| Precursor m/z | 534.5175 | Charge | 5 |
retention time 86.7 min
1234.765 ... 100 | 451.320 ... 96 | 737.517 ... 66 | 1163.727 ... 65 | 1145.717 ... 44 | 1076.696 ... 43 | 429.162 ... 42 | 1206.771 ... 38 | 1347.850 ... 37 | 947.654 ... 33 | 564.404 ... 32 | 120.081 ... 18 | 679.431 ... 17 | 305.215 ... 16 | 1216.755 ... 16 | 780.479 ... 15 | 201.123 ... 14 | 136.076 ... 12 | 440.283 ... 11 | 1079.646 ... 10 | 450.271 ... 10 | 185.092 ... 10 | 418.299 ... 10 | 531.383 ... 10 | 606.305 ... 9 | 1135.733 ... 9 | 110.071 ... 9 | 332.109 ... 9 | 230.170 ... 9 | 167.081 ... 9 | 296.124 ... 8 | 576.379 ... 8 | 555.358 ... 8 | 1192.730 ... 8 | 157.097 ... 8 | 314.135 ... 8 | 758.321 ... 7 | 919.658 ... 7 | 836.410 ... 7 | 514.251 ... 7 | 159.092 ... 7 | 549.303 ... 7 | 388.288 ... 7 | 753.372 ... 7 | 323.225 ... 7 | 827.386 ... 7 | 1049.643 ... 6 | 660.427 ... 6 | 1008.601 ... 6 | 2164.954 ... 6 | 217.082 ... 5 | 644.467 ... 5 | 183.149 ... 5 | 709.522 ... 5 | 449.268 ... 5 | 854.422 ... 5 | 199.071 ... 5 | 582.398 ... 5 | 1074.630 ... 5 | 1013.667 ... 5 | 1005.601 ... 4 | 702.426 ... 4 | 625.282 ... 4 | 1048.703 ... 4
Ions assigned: y1 451.320, y2 564.404, y3 679.431, y4 780.479, b1 737.517, b3 947.654, b4 1076.696, b5 1163.727, b6 1234.765, b7 1347.850, b5-H2O 1145.717, b6-H2O 1216.755, a1 709.522, a3 919.658, a4 1048.703, a5 1135.733, a6 1206.771, internal PS-CO 157.097, internal PS-H2O 167.081, internal PS 185.092, internal ES-H2O 199.071, internal ES 217.082, internal PSE-H2O 296.124, internal PSE 314.135, internal SED 332.109, internal PSED 429.162, cleaved tag 305.215
Matches:
  [+304.2071]-K[+304.2071]PLESALPSEDLTDLK[+304.2071], confident, 99%
Elemental formula: C101[13C]21H205N21[15N]6O37 | Backbone bonds with an ion: 10 of 15 | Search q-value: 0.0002 | Order taken from the database: P2-L3, P8-L12

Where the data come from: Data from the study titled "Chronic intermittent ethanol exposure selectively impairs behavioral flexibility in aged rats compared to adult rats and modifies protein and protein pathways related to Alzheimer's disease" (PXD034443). The sample comes from Rattus norvegicus. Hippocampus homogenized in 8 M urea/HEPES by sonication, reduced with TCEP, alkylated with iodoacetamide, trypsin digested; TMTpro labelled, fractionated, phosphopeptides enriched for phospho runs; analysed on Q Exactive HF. The proteins were cleaved with trypsin. The data come from Q Exactive HF.